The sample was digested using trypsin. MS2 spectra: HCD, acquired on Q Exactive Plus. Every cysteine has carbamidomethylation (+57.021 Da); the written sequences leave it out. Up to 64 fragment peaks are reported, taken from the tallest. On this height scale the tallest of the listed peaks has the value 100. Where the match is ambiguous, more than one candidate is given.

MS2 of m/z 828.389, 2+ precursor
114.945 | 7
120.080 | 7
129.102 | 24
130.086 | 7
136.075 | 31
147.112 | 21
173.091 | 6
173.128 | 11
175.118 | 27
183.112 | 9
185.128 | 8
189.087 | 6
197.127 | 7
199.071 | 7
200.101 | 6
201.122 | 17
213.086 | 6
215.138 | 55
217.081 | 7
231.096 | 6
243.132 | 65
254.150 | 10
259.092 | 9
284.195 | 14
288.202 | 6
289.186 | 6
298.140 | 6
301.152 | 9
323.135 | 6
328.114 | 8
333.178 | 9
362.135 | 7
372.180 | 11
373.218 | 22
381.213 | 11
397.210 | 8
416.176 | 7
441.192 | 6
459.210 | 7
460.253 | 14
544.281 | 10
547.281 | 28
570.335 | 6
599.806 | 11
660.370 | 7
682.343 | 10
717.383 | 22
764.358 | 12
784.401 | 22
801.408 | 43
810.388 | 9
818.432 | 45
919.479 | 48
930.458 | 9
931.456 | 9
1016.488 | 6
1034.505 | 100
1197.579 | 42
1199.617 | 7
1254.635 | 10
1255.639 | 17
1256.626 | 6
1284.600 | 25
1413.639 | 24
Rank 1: LEESYDTTGLSSPTR, probability 99%
Modified residues: none
Theoretical neutral mass: 1654.7686 Da
Intensity explained: 66%
Residues whose order the peaks leave open: L1-E2, P13-T14
Peak labels:
| m/z | ion |
|---|---|
| 175.12 | y(1) |
| 373.22 | y(3) |
| 460.25 | y(4) |
| 547.28 | y(5) |
| 660.37 | y(6) |
| 717.38 | y(7) |
| 818.43 | y(8) |
| 919.48 | y(9) |
| 1034.51 | y(10) |
| 1197.58 | y(11) |
| 1284.60 | y(12) |
| 1413.64 | y(13) |
| 243.13 | b(2) |
| 459.21 | b(4) |
| 801.41 | y(8)-NH3 |
| 1016.49 | y(10)-H2O |
| 441.19 | b(4)-H2O |
| 215.14 | a(2) |
| 173.13 | int(LS-CO) |
| 183.11 | int(LS-H2O) |
| 189.09 | int(ES-CO) |
| 199.07 | int(ES-H2O) |
| 201.12 | int(LS) |
| 217.08 | int(ES) |
| 231.10 | int(EE-CO) |
| 259.09 | int(EE) |
| 136.08 | immonium Y |